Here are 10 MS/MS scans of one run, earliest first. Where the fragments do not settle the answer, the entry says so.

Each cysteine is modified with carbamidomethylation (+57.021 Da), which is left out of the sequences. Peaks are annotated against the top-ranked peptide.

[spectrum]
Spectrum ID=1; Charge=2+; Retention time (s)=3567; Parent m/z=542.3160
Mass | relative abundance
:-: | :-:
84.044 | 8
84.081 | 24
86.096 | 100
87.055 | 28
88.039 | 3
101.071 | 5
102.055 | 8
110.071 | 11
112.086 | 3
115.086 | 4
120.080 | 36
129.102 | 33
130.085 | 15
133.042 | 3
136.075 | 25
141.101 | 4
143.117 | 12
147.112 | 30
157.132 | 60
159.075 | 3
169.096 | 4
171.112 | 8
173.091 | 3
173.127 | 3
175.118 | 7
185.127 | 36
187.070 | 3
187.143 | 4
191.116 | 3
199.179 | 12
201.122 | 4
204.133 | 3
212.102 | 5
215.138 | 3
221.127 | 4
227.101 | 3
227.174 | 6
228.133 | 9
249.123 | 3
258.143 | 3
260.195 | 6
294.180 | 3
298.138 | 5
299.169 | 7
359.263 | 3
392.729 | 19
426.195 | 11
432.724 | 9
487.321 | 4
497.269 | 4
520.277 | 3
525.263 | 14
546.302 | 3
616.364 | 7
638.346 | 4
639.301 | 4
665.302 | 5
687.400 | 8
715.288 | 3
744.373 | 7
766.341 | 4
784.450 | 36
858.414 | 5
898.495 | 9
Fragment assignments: 84.044 imm(E-18); 84.081 imm(K-17); 86.096 imm(L/I); 87.055 imm(N); 101.071 imm(Q); 102.055 imm(E); 129.102 y(1)-18; 130.085 y(1)-17; 141.101 PA-28 internal; 147.112 y(1); 157.132 a(2); 169.096 PA internal; 185.127 b(2); 212.102 NP internal; 228.133 LN internal; 260.195 y(2); 298.138 PAE internal; 299.169 b(3); 359.263 y(3); 392.729 y(7)(2+); 426.195 PAEQ internal; 487.321 y(4); 525.263 PAEQV internal; 616.364 y(5); 638.346 PAEQVI internal; 687.400 y(6); 784.450 y(7); 898.495 y(8)
Call: ALNPAEQVIK at M+1
Chance of being right: 99%
PTMs: none; Order taken from the database: A1-L2

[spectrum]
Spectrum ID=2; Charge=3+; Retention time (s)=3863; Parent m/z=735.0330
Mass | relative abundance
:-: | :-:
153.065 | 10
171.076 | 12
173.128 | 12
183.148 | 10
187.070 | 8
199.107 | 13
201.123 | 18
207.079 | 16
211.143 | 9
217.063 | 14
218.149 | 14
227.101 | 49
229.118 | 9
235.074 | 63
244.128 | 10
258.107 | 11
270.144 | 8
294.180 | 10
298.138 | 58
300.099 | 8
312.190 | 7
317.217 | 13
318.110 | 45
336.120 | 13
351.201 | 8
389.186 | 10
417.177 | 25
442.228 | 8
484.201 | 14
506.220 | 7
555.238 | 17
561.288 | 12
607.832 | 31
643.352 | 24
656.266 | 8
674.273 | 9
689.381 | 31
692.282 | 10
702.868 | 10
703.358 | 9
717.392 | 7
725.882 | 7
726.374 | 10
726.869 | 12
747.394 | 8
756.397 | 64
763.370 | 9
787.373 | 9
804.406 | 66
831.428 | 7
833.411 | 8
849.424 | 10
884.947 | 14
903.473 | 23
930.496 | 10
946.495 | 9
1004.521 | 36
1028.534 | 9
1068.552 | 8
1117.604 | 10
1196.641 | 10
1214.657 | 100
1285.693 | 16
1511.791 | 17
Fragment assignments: 171.076 b(2)-64; 183.148 PL-28 internal; 187.070 GE internal; 199.107 EP-28 internal; 201.123 y(2)-17; 207.079 a(2); 211.143 PL internal; 217.063 b(2)-18; 218.149 y(2); 227.101 EP internal; 235.074 b(2); 244.128 N(deam)K internal; 258.107 AGE internal; 294.180 PLT-18 internal; 298.138 PEA internal; 312.190 PLT internal; 317.217 y(3); 318.110 b(3)-18; 336.120 b(3); 417.177 b(4)-18; 442.228 b(5)-64; 506.220 b(5); 561.288 y(5); 607.832 y(11)(2+); 643.352 y(12)(2+); 674.273 b(7)-18; 689.381 y(6); 692.282 b(7); 747.394 y(14)-18(2+); 756.397 y(14)(2+); 787.373 y(7)-17; 804.406 y(7); 849.424 y(16)(2+); 884.947 y(17)(2+); 903.473 y(8); 1004.521 y(9); 1117.604 y(10); 1196.641 y(11)-18; 1214.657 y(11); 1285.693 y(12); 1511.791 y(14)
Call: M(ox)STVAGEPEAPLTVN(deam)KEDVAK
Chance of being right: 99%
PTMs: oxidation on M1 and deamidation on N15; Order taken from the database: M1-S2, G6-E7, P8-E9, E17-D18, A20-K21

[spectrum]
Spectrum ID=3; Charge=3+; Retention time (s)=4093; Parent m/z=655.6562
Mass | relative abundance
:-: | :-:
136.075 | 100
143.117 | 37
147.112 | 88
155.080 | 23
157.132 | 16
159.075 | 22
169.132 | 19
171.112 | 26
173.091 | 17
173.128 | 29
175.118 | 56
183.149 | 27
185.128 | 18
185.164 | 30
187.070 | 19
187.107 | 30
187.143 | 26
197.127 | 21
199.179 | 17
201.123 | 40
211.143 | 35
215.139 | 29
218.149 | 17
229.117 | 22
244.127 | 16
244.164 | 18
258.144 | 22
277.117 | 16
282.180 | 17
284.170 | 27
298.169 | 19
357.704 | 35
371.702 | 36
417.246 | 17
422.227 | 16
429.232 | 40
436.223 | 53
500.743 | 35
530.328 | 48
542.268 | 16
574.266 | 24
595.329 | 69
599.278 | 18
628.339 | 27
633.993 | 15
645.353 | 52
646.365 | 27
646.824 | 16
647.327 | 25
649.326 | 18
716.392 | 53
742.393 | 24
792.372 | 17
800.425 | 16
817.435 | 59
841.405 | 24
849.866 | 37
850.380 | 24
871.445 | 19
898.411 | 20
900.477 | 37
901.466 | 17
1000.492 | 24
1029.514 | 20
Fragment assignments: 175.118 y(1); 187.143 a(2); 197.127 b(2)-18; 215.139 b(2); 298.169 b(5)(2+); 371.702 b(6)(2+); 417.246 y(3); 436.223 b(7)(2+); 500.743 b(8)(2+); 530.328 y(4); 574.266 b(9)(2+); 595.329 b(5); 645.353 y(5); 649.326 p-18(3+); 716.392 y(6); 742.393 b(6); 800.425 y(7)-17; 817.435 y(7); 871.445 b(7); 900.477 y(8)-64; 1000.492 b(8); 1029.514 y(9)-64
Call: LTRSHFEEM(ox)TADLLER at M+1
Chance of being right: 99%
PTMs: oxidation on M9; Order taken from the database: L1-T2, R3-H5, L14-E15

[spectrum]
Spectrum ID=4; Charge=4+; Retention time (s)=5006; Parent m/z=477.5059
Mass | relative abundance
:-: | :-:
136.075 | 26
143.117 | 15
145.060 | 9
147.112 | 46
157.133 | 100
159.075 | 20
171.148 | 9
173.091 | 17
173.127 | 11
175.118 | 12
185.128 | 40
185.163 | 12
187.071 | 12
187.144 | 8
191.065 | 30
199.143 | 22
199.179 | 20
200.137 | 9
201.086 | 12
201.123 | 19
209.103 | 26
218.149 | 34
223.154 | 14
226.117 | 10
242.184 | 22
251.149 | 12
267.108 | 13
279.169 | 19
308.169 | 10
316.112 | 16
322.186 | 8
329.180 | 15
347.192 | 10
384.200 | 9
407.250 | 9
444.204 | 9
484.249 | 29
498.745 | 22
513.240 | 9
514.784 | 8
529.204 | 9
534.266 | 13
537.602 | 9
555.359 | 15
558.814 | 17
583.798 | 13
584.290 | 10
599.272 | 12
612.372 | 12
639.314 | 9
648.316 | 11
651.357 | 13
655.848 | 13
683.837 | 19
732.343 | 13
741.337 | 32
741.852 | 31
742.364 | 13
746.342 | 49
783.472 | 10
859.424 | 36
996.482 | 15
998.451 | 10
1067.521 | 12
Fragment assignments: 147.112 y(1); 157.133 a(2); 159.075 N(deam)A-28 internal; 173.091 AE-28 internal; 185.128 b(2); 187.071 N(deam)A internal; 200.137 y(2)-18; 201.086 AE internal; 201.123 y(2)-17; 209.103 AH internal; 218.149 y(2); 223.154 HI-28 internal; 242.184 LK internal; 251.149 HI internal; 267.108 HE internal; 308.169 VAH internal; 316.112 N(deam)AE internal; 322.186 AHI internal; 329.180 y(3)-18; 347.192 y(3); 444.204 KN(deam)AE internal; 484.249 y(4); 498.745 y(8)(2+); 513.240 HIFN(deam) internal; 529.204 FN(deam)HE internal; 534.266 y(9)(2+); 583.798 y(10)(2+); 599.272 y(5); 612.372 b(6); 639.314 y(11)-18(2+); 648.316 y(11)(2+); 683.837 y(12)(2+); 732.343 y(13)-18(2+); 746.342 y(6); 859.424 y(7); 996.482 y(8); 1067.521 y(9)
Call: ALLKN(deam)AEVAHIFN(deam)HEAK
Chance of being right: 95%
PTMs: deamidation on N5 and deamidation on N13; Order taken from the database: A1-L2, L3-N5

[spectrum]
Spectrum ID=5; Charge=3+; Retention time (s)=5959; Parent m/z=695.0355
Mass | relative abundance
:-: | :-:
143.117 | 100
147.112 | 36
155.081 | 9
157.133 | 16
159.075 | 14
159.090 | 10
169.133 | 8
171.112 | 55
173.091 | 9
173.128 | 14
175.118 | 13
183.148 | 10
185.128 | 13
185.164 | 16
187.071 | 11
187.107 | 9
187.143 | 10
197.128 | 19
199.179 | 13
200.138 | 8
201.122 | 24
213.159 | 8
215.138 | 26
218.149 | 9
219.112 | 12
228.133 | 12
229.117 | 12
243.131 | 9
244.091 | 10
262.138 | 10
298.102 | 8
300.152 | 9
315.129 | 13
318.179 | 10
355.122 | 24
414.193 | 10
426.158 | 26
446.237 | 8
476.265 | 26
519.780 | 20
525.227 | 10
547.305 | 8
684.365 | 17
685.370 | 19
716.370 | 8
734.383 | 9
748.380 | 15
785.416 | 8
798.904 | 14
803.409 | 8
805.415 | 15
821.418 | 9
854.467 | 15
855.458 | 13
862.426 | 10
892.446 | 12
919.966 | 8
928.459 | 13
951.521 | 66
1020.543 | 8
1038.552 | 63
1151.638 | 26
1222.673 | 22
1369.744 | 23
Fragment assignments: 143.117 a(2); 147.112 y(1); 155.081 PG internal; 157.133 AI-28 internal; 159.075 DA-28 internal; 171.112 b(2); 185.128 AI internal; 187.071 DA internal; 200.138 y(2)-18; 201.122 y(2)-17; 218.149 y(2); 219.112 FA internal; 228.133 GAV internal; 229.117 VE internal; 244.091 DAG internal; 300.152 b(3); 315.129 DAGA internal; 318.179 AVF internal; 476.265 y(9)(2+); 519.780 y(10)(2+); 525.227 b(6)-18; 547.305 y(5); 684.365 y(6); 685.370 y(13)(2+); 854.467 y(8); 951.521 y(9); 1020.543 y(10)-18; 1038.552 y(10); 1151.638 y(11); 1222.673 y(12); 1369.744 y(13)
Call: AVEDAGAVFAISPGLHESLAK at M+1
Chance of being right: 99%
PTMs: none; Order taken from the database: A1-V2, D4-V8, G14-L15, E17-L19

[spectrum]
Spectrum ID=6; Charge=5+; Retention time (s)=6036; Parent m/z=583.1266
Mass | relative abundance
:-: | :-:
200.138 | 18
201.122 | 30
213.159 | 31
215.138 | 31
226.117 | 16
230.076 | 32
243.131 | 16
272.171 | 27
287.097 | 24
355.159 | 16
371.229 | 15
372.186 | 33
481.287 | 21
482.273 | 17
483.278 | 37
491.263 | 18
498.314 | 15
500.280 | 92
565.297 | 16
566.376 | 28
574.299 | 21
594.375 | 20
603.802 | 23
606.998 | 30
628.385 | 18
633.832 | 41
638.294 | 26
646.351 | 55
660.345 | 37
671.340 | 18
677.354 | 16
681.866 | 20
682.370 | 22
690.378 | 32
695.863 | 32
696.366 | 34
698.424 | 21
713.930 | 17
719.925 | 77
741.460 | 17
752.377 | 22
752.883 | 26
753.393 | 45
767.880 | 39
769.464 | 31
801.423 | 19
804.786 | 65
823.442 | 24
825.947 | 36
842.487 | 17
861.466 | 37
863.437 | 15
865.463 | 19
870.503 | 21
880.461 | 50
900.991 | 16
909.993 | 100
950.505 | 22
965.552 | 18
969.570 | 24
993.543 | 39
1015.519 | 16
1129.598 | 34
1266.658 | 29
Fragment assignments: 200.138 y(2)-18; 201.122 y(2)-17; 226.117 PAG internal; 287.097 GN(deam)N internal; 371.229 y(8)(2+); 481.287 PLRN internal; 500.280 y(6); 565.297 y(11)(2+); 606.998 y(18)(3+); 633.832 y(12)(2+); 681.866 y(13)-17(2+); 682.370 y(13)-17(2+) 13C; 690.378 y(13)(2+); 741.460 y(8); 804.786 y(23)(3+); 825.947 y(16)(2+); 842.487 y(24)(3+); 861.466 y(17)(2+); 870.503 y(9); 900.991 y(18)-18(2+); 909.993 y(18)(2+); 969.570 y(10); 1129.598 y(11); 1266.658 y(12)
Call: VGN(deam)NLPLRNIPAGTLIHCVELKPGAGAK at M+1
Chance of being right: 35%
Runners-up: VGNN(deam)LPLRNIPAGTLIHCVELKPGAGAK at M+1 (30%); VGNNLPLRN(deam)IPAGTLIHCVELKPGAGAK at M+1 (20%); another sequence or form (15%)

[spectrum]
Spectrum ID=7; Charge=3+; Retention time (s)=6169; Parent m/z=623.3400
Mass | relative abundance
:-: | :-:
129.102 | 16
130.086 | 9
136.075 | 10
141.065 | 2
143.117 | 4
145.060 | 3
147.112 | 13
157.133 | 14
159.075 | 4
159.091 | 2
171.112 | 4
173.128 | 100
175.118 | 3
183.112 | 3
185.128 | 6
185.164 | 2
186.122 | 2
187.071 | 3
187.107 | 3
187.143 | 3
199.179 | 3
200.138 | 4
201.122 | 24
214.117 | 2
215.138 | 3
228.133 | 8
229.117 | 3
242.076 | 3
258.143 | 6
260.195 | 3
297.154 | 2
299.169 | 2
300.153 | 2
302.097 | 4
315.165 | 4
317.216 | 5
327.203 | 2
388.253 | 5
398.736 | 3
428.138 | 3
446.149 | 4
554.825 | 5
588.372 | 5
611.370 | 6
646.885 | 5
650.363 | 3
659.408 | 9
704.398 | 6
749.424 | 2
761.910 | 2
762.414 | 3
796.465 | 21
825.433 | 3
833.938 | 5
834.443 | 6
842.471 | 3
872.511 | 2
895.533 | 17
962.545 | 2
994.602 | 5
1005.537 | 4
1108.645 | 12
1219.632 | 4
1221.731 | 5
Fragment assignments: 129.102 y(1)-18; 130.086 y(1)-17; 143.117 LG-28 internal; 145.060 GS internal; 147.112 y(1); 157.133 AI-28 internal; 159.075 N(deam)A-28 internal; 171.112 LG internal; 173.128 a(2); 183.112 b(2)-18; 185.128 AI internal; 186.122 NV-28 internal; 187.071 N(deam)A internal; 200.138 IN-28 internal; 201.122 b(2); 214.117 NV internal; 228.133 IN internal; 258.143 b(3); 260.195 y(2); 299.169 AIN internal; 300.153 N(deam)AI internal; 302.097 DN(deam)A internal; 317.216 y(3); 327.203 INV internal; 388.253 y(4); 398.736 y(8)(2+); 554.825 y(11)(2+); 588.372 y(6); 611.370 y(12)(2+); 646.885 y(13)(2+); 659.408 y(7); 704.398 y(14)(2+); 761.910 y(15)(2+); 762.414 y(15)(2+) 13C; 796.465 y(8); 833.938 y(17)(2+); 834.443 y(17)(2+) 13C; 895.533 y(9); 994.602 y(10); 1108.645 y(11); 1221.731 y(12)
Call: SLGSDN(deam)AINVVHATVAGLK at M+1
Chance of being right: 90%
PTMs: deamidation on N6; Order taken from the database: S1-L2, T14-V15

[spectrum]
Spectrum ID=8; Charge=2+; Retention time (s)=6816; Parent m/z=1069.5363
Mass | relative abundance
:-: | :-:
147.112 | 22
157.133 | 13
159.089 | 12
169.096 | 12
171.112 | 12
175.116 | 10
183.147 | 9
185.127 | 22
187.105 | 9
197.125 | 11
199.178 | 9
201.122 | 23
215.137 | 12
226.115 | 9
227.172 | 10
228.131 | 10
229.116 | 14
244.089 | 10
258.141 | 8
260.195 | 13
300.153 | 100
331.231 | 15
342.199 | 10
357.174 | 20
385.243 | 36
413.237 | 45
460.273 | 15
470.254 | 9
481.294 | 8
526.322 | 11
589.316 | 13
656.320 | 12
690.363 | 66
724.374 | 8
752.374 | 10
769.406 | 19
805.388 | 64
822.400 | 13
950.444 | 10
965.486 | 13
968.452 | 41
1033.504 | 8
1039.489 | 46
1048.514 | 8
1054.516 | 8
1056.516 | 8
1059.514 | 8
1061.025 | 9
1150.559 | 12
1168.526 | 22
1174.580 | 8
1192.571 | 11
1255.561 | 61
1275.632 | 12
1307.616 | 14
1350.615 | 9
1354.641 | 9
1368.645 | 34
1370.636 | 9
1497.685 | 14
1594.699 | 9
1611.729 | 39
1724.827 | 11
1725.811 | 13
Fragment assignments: 147.112 y(1); 157.133 a(2); 185.127 b(2); 199.178 LI-28 internal; 201.122 LS internal; 227.172 LI internal; 228.131 IN internal; 229.116 N(deam)L internal; 244.089 NE internal; 260.195 y(2); 300.153 b(3); 331.231 y(3); 342.199 N(deam)LI internal; 357.174 INE internal; 385.243 a(4); 413.237 b(4); 460.273 y(4); 470.254 LINE internal; 526.322 b(5); 589.316 y(5); 690.363 y(6); 752.374 b(7)-17; 769.406 b(7); 805.388 y(7); 950.444 y(8)-18; 968.452 y(8); 1039.489 y(9); 1168.526 y(10); 1255.561 y(11); 1368.645 y(12); 1497.685 y(13); 1594.699 y(14)-17; 1611.729 y(14)
Call: LAN(deam)LINELSEAYDTEEALK at M+1
Chance of being right: 90%
PTMs: deamidation on N3; Order taken from the database: L1-A2

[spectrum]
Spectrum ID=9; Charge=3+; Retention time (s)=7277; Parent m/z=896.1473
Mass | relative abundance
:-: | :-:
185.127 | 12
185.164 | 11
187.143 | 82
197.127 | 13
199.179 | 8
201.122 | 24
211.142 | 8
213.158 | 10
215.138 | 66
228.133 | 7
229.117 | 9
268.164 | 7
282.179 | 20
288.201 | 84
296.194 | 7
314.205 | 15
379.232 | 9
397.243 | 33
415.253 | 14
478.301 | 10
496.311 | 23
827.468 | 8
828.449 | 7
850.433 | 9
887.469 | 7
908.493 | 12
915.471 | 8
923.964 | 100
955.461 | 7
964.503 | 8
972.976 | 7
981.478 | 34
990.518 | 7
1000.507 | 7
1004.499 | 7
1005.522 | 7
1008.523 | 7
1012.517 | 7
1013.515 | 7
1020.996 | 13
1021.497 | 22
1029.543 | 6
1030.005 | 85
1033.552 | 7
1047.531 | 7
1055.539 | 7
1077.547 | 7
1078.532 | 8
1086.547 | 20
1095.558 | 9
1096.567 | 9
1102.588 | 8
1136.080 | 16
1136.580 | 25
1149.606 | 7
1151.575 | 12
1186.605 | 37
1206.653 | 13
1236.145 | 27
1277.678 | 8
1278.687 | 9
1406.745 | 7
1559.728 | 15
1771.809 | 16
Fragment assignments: 185.164 IV-28 internal; 187.143 a(2); 197.127 b(2)-18; 201.122 VT internal; 211.142 IP internal; 213.158 IV internal; 215.138 b(2); 229.117 DI internal; 288.201 y(2); 296.194 b(3)-18; 314.205 b(3); 397.243 b(4)-18; 415.253 b(4); 496.311 b(5)-18; 850.433 y(14)(2+); 923.964 y(15)(2+); 981.478 y(16)(2+); 990.518 y(8)-18; 1008.523 y(8); 1020.996 y(17)-18(2+); 1021.497 y(17)-17(2+); 1030.005 y(17)(2+); 1077.547 y(9)-18; 1078.532 y(9)-17; 1086.547 y(18)(2+); 1095.558 y(9); 1096.567 y(9) 13C; 1136.080 y(19)(2+); 1136.580 y(19)(2+) 13C; 1186.605 y(20)(2+); 1236.145 y(21)(2+)
Call: TIVTVIPDFGERYVSTVLYEDIR at M+1
Chance of being right: 99%
PTMs: none; Order taken from the database: T1-I2, G10-V14, T16-D21, I22-R23

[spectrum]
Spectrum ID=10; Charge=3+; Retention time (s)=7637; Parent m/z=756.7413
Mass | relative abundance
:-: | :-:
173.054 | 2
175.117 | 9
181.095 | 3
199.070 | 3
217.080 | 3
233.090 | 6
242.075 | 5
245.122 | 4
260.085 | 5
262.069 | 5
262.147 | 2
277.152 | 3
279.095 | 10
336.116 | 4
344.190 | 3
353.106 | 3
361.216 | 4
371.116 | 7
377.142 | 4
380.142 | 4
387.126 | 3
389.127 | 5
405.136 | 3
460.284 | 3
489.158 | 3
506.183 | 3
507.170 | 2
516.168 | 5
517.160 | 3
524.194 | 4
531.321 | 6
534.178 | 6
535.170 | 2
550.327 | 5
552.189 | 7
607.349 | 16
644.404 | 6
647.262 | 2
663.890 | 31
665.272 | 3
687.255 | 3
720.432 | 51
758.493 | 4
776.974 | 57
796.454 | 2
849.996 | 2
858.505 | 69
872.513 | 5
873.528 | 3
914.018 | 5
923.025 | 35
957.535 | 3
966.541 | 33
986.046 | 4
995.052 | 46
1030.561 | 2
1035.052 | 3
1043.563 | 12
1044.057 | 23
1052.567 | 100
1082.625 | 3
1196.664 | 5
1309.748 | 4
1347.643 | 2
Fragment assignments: 173.054 DG internal; 175.117 y(1); 199.070 SE-18 internal; 217.080 SE internal; 242.075 DGS-18 internal; 245.122 y(2)-17; 260.085 DGS internal; 262.147 y(2); 277.152 YL internal; 279.095 b(2); 336.116 b(3); 344.190 y(3)-17; 361.216 y(3); 380.142 SEY internal; 389.127 DGSE internal; 405.136 b(4)-18; 460.284 y(4); 524.194 a(5); 531.321 y(5); 534.178 b(5)-18; 550.327 y(10)(2+); 552.189 b(5); 607.349 y(11)(2+); 644.404 y(6); 663.890 y(12)(2+); 720.432 y(13)(2+); 776.974 y(14)(2+); 849.996 y(15)-17(2+); 858.505 y(15)(2+); 872.513 y(8); 914.018 y(16)-18(2+); 923.025 y(16)(2+); 957.535 y(17)-18(2+); 966.541 y(17)(2+); 986.046 y(18)-18(2+); 995.052 y(18)(2+); 1043.563 y(19)-18(2+); 1044.057 y(19)-17(2+); 1052.567 y(19)(2+); 1082.625 y(10)-17; 1196.664 y(11)-17; 1309.748 y(12)-17
Call: YDGSEYLLLNARDILAVVSR at M+1
Chance of being right: 99%
PTMs: none; Order taken from the database: A11-R12, D13-I14

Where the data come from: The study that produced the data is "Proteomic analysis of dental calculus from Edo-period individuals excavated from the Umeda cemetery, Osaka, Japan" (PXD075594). Recorded for this sample: organism: Homo sapiens; material: dental calculus (archaeological). Peptides were generated by digestion with trypsin. For these measurements the instrument was Q Exactive Plus and fragmentation was done by HCD.